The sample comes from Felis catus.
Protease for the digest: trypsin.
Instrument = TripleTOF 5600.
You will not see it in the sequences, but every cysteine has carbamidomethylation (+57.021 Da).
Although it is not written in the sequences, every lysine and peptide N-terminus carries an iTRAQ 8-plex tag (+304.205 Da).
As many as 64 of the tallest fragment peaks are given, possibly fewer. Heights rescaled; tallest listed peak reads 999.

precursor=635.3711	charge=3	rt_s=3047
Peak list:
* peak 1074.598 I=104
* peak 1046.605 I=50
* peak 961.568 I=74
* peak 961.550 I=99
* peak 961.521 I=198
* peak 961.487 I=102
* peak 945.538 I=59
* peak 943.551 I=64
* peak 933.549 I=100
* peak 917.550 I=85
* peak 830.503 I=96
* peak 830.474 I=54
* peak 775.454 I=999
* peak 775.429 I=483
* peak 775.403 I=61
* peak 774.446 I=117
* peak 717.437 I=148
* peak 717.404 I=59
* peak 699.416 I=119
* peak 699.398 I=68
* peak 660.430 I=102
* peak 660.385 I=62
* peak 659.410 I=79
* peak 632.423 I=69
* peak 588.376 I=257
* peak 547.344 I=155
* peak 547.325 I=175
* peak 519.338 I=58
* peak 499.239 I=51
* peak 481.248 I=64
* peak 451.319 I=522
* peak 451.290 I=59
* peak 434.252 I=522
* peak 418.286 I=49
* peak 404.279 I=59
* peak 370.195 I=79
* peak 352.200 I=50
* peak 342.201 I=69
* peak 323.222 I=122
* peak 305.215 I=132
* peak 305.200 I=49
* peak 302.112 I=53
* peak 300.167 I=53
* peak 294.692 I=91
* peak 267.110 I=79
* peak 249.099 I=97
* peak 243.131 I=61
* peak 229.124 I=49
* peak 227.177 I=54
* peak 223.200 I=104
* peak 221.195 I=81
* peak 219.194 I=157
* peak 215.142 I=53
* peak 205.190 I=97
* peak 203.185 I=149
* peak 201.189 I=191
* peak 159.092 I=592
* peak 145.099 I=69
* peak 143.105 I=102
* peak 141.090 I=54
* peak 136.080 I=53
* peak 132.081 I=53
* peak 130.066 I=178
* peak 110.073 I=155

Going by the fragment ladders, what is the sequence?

The 3+ precursor ion, m/z 635.3711, has neutral mass 1903.091 Da.

The y-ion series, read from the C-terminus, with a start of 19.018 (water plus a proton):
y1 451.319: +432.301 = K(+304.21)
y2 588.376: +137.057 = H
y4 830.503: +242.127 = a gap that could be E + L/I
Taking the last y ion from MH+ leaves 1073.60 = a stretch that the mass alone does not identify

b series | from N-terminus | start H+ (1.007):
b1 434.252: +433.245 = E with the terminal +304.21
b2 547.344: +113.092 = L/I
b3 660.430: +113.086 = L/I
b4 775.454: +115.024 = D
b5 961.521: +186.067 = W
b6 1074.598: +113.077 = L/I

Result: ELLDWL(242.127 Da)HK, incomplete where a mass is shown. I and L are not distinguished.

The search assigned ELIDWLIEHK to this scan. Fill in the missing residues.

242.127: IE, 242.127 by calculation
The whole peptide comes to 1903.103 Da, against 1903.091 measured.

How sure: 0.99
Annotated peaks:
451.32  y1
588.38  y2
294.69  y2++
830.50  y4
434.25  b1
547.34  b2
660.43  b3
775.45  b4
961.52  b5
1074.60  b6
699.42  y3-H2O
519.34  a2
632.42  a3
227.18  int. LI
249.10  int. EH-H2O
267.11  int. EH
302.11  int. DW
342.20  int. LID
110.07  immonium H
159.09  immonium W
305.22  intact tag